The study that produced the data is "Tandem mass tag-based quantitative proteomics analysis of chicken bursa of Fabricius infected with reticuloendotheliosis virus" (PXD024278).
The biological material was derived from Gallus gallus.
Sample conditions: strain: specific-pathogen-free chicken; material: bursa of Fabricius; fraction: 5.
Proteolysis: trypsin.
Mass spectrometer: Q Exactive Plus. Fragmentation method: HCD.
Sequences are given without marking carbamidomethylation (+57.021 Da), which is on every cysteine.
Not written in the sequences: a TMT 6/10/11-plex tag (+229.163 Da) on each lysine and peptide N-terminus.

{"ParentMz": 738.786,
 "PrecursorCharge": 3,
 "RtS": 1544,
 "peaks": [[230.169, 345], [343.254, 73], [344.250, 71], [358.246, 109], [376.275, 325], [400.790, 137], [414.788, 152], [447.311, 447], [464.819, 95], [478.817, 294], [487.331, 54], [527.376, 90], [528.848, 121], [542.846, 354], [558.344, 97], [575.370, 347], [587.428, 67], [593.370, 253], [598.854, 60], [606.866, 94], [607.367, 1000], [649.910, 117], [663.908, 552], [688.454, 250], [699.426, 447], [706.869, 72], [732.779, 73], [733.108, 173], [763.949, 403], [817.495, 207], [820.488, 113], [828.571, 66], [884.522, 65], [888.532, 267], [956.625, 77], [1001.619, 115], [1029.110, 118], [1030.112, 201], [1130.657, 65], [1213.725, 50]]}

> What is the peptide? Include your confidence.
1) KQIQQELAELQAK (very high, 99%)

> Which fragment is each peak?
230.169 is intact tag | 358.246 is b2^2+ | 376.275 is y1 | 414.788 is b3^2+ | 447.311 is y2 | 478.817 is b4^2+ | 542.846 is b5^2+ | 558.344 is y3-NH3 | 575.370 is y3 | 587.428 is b1 | 598.854 is b6-NH3^2+ | 607.367 is b6^2+ | 663.908 is b7^2+ | 688.454 is y4 | 699.426 is b8^2+ | 732.779 is parent-H2O^3+ | 733.108 is parent-NH3^3+ | 763.949 is b9^2+ | 817.495 is y5 | 820.488 is b10^2+ | 828.571 is b3 | 884.522 is b11^2+ | 888.532 is y6 | 956.625 is b4 | 1001.619 is y7 | 1130.657 is y8 | 1213.725 is b6

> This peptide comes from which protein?
Apolipoprotein A-IV (apoAIV, O93601), residues 99 to 111; it is shared, with other genes numbering 1.

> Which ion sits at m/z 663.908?
The peak at m/z 663.908 is b7^2+: the first 7 residues (KQIQQEL), charge 2+.

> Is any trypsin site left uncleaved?
Cleavage did not occur after K1; the total is 1.